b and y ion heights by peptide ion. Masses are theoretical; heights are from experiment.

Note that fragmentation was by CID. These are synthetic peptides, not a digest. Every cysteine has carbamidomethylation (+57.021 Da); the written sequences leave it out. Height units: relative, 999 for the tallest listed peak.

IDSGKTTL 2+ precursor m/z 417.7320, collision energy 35
• 132.1019=45 y1
• 229.1183=477 b2
• 233.1496=23 y2
• 316.1503=45 b3
• 352.1847=318 b7++
• 361.1900=45 y7++
• 373.1718=68 b4
• 519.3137=68 y5
• 606.3457=999 y6
• 703.3621=136 b7
• 721.3727=182 y7

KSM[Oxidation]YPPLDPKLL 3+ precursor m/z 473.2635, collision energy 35
• 235.6705=160 y4++
• 245.1860=30 y2
• 293.1840=130 y5++
• 312.1465=440 b5++
• 349.7260=20 y6++
• 360.6729=879 b6++
• 363.1697=60 b3
• 373.2809=50 y3
• 398.2524=180 y7++
• 417.2149=829 b7++
• 446.7787=360 y8++
• 523.2548=20 b9++
• 526.2330=579 b4
• 528.3104=50 y9++
• 585.3607=999 y5
• 587.3022=130 b10++
• 623.2858=290 b5
• 643.8443=290 b11++
• 698.4447=220 y6
• 795.4974=190 y7
• 833.4226=70 b7
• 948.4495=60 b8

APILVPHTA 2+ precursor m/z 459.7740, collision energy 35
• 169.0972=170 b2
• 191.1026=40 y2
• 282.1812=270 b3
• 328.1616=90 y3
• 364.7263=50 b7++
• 375.7291=230 y7++
• 395.2653=430 b4
• 415.2502=509 b8++
• 424.2554=599 y8++
• 425.2143=999 y4
• 494.3337=490 b5
• 524.2827=639 y5
• 637.3668=659 y6
• 728.4454=70 b7
• 750.4509=360 y7

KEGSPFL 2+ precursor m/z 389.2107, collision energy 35
• 132.1019=240 y1
• 250.1292=20 b5++
• 279.1703=30 y2
• 323.6634=70 b6++
• 376.2231=110 y3
• 402.1983=80 b4
• 463.2551=10 y4
• 499.2511=90 b5
• 520.2766=20 y5
• 646.3195=999 b6

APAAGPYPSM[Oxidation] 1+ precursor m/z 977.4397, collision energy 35
• 350.1380=380 y3
• 465.2456=10 b6
• 513.2014=70 y4
• 610.2542=549 y5
• 628.3090=999 b7
• 667.2756=549 y6
• 725.3617=50 b8
• 738.3127=579 y7
• 809.3498=280 y8
• 812.3937=290 b9
• 906.4026=100 y9

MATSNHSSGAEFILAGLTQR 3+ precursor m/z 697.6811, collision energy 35
• 303.1775=80 y2
• 304.1326=20 b3
• 323.1876=10 y6++
• 379.7296=20 y7++
• 404.2252=200 y3
• 437.1796=10 b9++
• 517.3093=140 y4
• 537.2195=20 b11++
• 574.3307=749 y5
• 610.7537=80 b12++
• 638.3564=20 y12++
• 642.2664=20 b6
• 645.3679=350 y6
• 667.2957=390 b13++
• 681.8724=60 y13++
• 723.8377=519 b14++
• 725.3884=20 y14++
• 729.2985=20 b7
• 758.4519=170 y7
• 759.3563=999 b15++
• 787.8670=400 b16++
• 793.9179=60 y15++
• 844.4091=420 b17++
• 871.5359=60 y8
• 873.3519=20 b9
• 894.9329=110 b18++
• 944.3890=20 b10
• 958.9622=180 b19++
• 980.4978=10 y19++
• 1018.6044=20 y9
• 1073.4316=20 b11
• 1220.5001=20 b12
• 1333.5841=10 b13

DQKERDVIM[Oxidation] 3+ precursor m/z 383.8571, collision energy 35
• 166.0532=210 y1
• 244.0928=50 b2
• 279.1373=20 y2
• 325.1705=10 y5++
• 372.1878=50 b3
• 378.2057=20 y3
• 436.2170=60 b7++
• 453.7393=30 y7++
• 493.2327=999 y4
• 501.2303=30 b4

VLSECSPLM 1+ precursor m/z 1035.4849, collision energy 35
• 360.1952=300 y3
• 429.2344=70 b4
• 447.2272=250 y4
• 589.2650=130 b5
• 607.2578=270 y5
• 676.2971=529 b6
• 736.3004=60 y6
• 773.3498=120 b7
• 823.3325=629 y7
• 886.4339=999 b8
• 936.4165=30 y8